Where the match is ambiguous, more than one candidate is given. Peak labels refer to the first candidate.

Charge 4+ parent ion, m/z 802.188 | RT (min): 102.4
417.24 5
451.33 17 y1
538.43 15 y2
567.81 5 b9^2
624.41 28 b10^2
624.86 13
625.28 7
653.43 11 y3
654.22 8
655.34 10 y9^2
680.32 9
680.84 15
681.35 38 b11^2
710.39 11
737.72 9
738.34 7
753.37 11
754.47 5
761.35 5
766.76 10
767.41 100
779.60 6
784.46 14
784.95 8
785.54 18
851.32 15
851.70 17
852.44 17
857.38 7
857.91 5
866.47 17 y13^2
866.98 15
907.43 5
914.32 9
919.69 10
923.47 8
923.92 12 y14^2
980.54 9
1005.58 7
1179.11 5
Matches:
* (+304.21)-SSSITAPEGIINPPIDELLEATDSK(+304.21) - fairly high, 90%
PTMs: a TMTpro tag on the N-terminus and a TMTpro tag on K25; Elemental formula: C128[13C]14H235N29[15N]4O49; Monoisotopic mass: 3204.7262 Da; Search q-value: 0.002; From protein: DNA-directed RNA polymerase subunit omega (rpoZ, A0A291Q3J2); Location: 2-26; Measured neutral mass: 3204.723 Da; Residues the ladder does not order: S1-G9, P13-D16, E17-T22

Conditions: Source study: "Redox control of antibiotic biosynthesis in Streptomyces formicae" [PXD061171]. Derived from Streptomyces formicae. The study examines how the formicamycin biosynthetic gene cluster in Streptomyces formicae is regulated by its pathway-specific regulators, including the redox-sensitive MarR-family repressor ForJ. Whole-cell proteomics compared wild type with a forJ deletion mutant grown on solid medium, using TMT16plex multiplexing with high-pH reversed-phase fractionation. Experimental condition: material: whole-cell biomass; medium: SFM agar; time: 5 days growth. Peptides were produced with trypsin as the protease. Precursors were fragmented using CID; instrument: Orbitrap Eclipse. MS2 resolution: low (0.5 m/z tolerance).